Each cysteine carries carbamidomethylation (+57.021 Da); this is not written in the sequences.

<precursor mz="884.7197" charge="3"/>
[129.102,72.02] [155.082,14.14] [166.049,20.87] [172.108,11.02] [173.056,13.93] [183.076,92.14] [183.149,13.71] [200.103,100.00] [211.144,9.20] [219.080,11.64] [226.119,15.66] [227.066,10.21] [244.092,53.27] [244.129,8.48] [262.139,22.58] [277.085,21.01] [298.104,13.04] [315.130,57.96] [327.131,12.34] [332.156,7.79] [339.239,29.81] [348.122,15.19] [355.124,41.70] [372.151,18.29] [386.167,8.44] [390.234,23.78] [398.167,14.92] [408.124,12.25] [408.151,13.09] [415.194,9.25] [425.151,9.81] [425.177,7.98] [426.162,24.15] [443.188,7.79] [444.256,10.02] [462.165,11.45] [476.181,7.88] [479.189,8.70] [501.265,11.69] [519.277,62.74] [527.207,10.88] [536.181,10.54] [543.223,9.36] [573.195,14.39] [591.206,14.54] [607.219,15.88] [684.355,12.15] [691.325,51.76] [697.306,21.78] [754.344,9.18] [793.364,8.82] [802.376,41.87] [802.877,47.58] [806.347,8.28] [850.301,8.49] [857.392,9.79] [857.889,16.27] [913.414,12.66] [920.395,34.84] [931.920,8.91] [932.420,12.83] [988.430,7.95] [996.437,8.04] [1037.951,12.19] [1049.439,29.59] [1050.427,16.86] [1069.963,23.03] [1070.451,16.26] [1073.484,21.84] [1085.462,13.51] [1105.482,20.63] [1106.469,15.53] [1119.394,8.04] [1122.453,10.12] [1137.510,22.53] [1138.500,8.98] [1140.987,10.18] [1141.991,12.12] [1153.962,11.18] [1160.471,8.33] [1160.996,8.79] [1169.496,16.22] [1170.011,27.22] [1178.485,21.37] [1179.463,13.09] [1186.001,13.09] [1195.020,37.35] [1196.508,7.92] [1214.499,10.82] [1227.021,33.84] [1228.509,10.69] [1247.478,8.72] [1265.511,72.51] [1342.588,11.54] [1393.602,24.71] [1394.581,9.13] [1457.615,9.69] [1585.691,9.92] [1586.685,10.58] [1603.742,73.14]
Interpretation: AQDGAAM(+15.99)EMQPLKSEEGGDGDEKDK - probable
Chemical formula: C105H170N30O46S2
Theoretical neutral mass: 2651.1327 Da
Error: +1.7 ppm
Source protein: Plasma membrane calcium-transporting ATPase 1 (ATP2B1, P20020)
Residues: 325-349
Measured neutral mass: 2651.137 Da
Fragment matches:
129.102 y1-H2O
172.108 a2
173.056 int DG
183.076 b2-NH3
183.149 int PL-CO
200.103 b2
211.144 int PL
219.080 int AM(+15.99)
226.119 int QP
244.092 int QD
244.129 y2-H2O
262.139 y2
277.085 int M(+15.99)E
298.104 b3-NH3
315.130 b3
339.239 int PLK
348.122 int AM(+15.99)E
355.124 b4-NH3
372.151 b4
390.234 y3
408.124 int M(+15.99)EM
415.194 a5
425.177 b5-H2O
426.162 b5-NH3
443.188 b5
501.265 y4-H2O
519.277 y4
536.181 int M(+15.99)EMQ
684.355 int PLKSEE
691.325 y6
697.306 y13(2+)
802.376 y15(2+)
802.877 y15(2+)+i
806.347 y7
857.392 y16-H2O(2+)
857.889 y16-H2O(2+)+i
920.395 y9
931.920 y17(2+)
932.420 y17(2+)+i
996.437 y18(2+)
1049.439 y10
1069.963 y19(2+)
1073.484 y20-CH4SO(2+)
1105.482 y20(2+)
1160.471 y11-H2O
1160.996 y22-NH3(2+)
1178.485 y11
1195.020 y23-CH4SO(2+)
1227.021 y23(2+)
1265.511 y12
1393.602 y13
1585.691 b15-H2O
1586.685 b15-NH3
1603.742 y15

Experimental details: The sample was taken from Homo sapiens. The sample: clinical group: histologically normal; time: adult; material: retina; extract: basic reversed-phase peptide fractionation; method: basic reversed-phase fractionation, LTQ Orbitrap Elite; fraction: 16. Enzymatic digestion was performed using trypsin. The fragmentation method was HCD.